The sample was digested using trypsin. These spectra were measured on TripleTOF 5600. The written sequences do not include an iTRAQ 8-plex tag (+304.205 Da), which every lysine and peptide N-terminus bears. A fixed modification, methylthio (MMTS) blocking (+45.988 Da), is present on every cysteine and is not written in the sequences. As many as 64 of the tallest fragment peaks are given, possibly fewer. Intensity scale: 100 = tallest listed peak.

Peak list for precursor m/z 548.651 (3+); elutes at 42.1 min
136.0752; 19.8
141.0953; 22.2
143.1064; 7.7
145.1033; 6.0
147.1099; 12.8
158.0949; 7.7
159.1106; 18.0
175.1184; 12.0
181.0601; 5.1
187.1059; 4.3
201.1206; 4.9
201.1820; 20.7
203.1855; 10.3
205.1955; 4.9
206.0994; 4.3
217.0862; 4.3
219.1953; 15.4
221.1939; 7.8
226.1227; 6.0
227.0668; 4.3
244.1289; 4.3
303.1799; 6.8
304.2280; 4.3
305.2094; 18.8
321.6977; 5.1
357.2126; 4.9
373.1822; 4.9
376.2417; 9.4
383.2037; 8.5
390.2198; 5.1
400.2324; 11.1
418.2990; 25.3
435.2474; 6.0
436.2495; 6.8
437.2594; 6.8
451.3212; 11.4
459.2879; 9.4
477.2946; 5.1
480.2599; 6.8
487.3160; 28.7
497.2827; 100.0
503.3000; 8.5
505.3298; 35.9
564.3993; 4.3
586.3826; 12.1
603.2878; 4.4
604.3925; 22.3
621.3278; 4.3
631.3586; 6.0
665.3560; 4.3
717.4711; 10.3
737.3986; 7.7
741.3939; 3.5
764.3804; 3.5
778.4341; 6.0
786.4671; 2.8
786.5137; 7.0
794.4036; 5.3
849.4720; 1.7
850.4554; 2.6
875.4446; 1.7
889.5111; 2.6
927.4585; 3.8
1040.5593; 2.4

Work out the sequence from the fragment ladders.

Precursor at m/z 548.651 and 3+, hence neutral mass 1642.931 Da.

The y-ion series, read from the C-terminus, with a start of 19.018 (water plus a proton):
y1 175.1184: +156.1006 = R
y2 303.1799: +128.0615 = Q
y3 400.2324: +97.0525 = P
y4 497.2827: +97.0503 = P
y 927.4585: +430.1758 = an unassigned stretch
What remains between the final y ion and the whole peptide (MH+)? 716.48 = an unassigned stretch

Starting from a proton (1.007), the b series reads from the N-terminus:
b1 418.2990: +417.2917 = L/I with the terminal +304.21
b2 505.3298: +87.0308 = S
b3 604.3925: +99.0627 = V
b4 717.4711: +113.0786 = L/I

From these steps alone: LSVL[gap 430.1758]PPQR. Leu and Ile weigh the same, so both are written L.

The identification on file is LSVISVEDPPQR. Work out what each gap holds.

SVED weighs 430.170, for the gap of 430.1758.
The whole peptide comes to 1642.920 Da, against 1642.931 measured.

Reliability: good
Marked peaks:
  158.0949 y1-NH3+
  175.1184 y1+
  303.1799 y2+
  383.2037 y3-NH3+
  400.2324 y3+
  418.2990 b1+
  480.2599 y4-NH3+
  487.3160 b2-H2O+
  497.2827 y4+
  505.3298 b2+
  586.3826 b3-H2O+
  604.3925 b3+
  717.4711 b4+
  786.5137 b5-H2O+
  927.4585 y8+